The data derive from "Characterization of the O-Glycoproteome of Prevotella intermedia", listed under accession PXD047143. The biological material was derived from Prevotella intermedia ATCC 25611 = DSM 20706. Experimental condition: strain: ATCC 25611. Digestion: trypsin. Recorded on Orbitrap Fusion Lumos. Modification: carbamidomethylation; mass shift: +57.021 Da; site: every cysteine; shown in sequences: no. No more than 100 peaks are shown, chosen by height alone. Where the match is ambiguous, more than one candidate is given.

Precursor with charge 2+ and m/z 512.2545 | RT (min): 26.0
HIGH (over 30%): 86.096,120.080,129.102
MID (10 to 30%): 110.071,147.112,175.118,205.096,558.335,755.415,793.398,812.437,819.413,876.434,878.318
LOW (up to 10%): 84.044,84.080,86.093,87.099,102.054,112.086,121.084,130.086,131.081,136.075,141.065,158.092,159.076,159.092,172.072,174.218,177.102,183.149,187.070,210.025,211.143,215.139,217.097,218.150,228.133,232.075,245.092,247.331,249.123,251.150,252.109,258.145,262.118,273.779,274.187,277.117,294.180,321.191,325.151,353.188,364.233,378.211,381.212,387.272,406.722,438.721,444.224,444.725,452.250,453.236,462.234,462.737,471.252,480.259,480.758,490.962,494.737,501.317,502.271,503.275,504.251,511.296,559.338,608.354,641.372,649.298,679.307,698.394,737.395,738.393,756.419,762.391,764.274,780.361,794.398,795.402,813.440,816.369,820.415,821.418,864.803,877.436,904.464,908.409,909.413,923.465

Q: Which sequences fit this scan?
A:
  FGGGM[+15.9949]GNIVR (firm, 99%)

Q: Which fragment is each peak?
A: immonium L/I 86.096; immonium L/I 13C 87.099; immonium R-NH3 112.086; immonium F 120.080; immonium F 13C 121.084; y1-NH3 158.092; internal GGG 172.072; y1 175.118; a2 177.102; b2 205.096; b3 262.118; y2 274.187; y6-CH4SO^2 321.191; y6^2 353.188; y3 387.272; y9-CH4SO^2 406.722; y9^2 438.721; prec-CH4SO^2 480.259; y4 501.317; y5 558.335; y5 13C 559.338; y6-CH4SO 641.372; y7-CH4SO 698.394; y8-CH4SO 755.415; y8-CH4SO 13C 756.419; y7 762.391; y9-CH4SO 812.437; y9-CH4SO 13C 813.440; y8 819.413; y8 13C 820.415; y8 13C2 821.418; y9 876.434; y9 13C 877.436